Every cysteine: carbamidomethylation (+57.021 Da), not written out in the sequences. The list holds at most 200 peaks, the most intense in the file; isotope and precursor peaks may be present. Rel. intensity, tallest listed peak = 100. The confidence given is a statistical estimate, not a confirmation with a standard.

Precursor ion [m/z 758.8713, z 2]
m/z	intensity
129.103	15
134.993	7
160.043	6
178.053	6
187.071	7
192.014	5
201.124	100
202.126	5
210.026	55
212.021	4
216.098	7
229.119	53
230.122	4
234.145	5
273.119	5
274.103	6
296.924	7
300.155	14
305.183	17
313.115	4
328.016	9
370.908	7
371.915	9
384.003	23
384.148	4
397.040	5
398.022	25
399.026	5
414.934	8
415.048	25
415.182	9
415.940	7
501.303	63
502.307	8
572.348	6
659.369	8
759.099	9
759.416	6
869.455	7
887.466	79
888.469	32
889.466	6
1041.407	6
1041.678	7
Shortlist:
1. DIADSQPMSAPVASK, probability 0.99
Elemental formula: C63H105N17O24S
Calculated mass: 1515.7239 Da
Precursor mass error: +2.7 ppm
Matched intensity: 63%
Bond coverage: 8 of 14
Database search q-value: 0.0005
Protein: Homeobox protein SIX4 (SIX4, Q9UIU6)
Explained peaks: y2 (234.145) | y3 (305.183) | y5 (501.303) | y7 (659.369) | y9 (887.466) | b2 (229.119) | b3 (300.155) | b4 (415.182) | y1-H2O (129.103) | y9-H2O (869.455) | a2 (201.124) | int AD (187.071) | int SQ (216.098) | int ADS (274.103) | a2 13C (202.126) | b2 13C (230.122) | y5 13C (502.307) | y9 13C (888.469) | y9 13C2 (889.466)

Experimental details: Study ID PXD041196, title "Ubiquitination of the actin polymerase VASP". This one is from Homo sapiens. Sample details: strain: HEK293; material: immunoprecipitated Myc-VASP gel band; genotype: overexpression of Myc-tagged human VASP; treatment: MG-132; dose: 10 µM; time: 1 h; extract: Myc immunoprecipitation. Digestion protease: trypsin. MS2 spectra: HCD, acquired on Q Exactive HF.